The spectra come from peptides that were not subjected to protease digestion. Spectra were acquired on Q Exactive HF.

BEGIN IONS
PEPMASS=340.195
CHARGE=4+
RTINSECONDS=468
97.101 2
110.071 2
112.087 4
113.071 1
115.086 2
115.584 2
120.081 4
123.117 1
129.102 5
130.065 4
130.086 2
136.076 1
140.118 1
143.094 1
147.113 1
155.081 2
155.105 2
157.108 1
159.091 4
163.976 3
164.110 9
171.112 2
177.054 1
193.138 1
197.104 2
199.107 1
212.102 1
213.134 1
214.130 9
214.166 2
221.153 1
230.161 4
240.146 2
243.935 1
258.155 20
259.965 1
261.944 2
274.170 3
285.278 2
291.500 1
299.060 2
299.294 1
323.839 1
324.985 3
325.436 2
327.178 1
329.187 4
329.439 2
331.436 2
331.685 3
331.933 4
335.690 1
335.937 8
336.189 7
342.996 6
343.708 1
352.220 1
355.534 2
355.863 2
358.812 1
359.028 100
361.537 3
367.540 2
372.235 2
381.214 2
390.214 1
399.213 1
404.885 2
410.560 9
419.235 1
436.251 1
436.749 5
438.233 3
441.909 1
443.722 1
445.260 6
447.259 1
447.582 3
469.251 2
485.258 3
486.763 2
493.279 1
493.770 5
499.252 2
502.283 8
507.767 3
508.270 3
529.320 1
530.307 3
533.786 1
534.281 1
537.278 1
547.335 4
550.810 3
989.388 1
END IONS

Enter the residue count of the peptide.
It contains 10 residues.

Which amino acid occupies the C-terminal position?
Lysine (K)

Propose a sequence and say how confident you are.
RTPNWRPRFK - firm

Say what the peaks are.
147.113 [y(1)], 547.335 [y(4)], 274.170 [y(4)++], 352.220 [y(5)++], 445.260 [y(6)++], 502.283 [y(7)++], 550.810 [y(8)++], 367.540 [y(8)+++], 258.155 [b(2)], 469.251 [b(4)], 355.534 [b(8)+++], 129.102 [y(1)-H2O], 130.086 [y(1)-NH3], 529.320 [y(4)-H2O], 530.307 [y(4)-NH3], 343.708 [y(5)-NH3++], 436.749 [y(6)-NH3++], 493.770 [y(7)-NH3++], 240.146 [b(2)-H2O], 230.161 [a(2)], 335.690 [p-H2O++++], 335.937 [p-NH3++++], 112.087 [immonium R-NH3], 120.081 [immonium F], 159.091 [immonium W], 336.189 [p-NH3++++ M+1]

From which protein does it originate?
Solute carrier family 12 member 7 (SLC12A7, Q9Y666), residues 603 to 612; it is shared, with other genes numbering 1.

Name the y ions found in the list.
y1, y4, y5, y6, y7 and y8.

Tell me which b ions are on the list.
b2, b4 and b8.

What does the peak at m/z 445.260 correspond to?
Identity of m/z 445.260: y(6)++ - the last 6 residues (WRPRFK), charge 2+.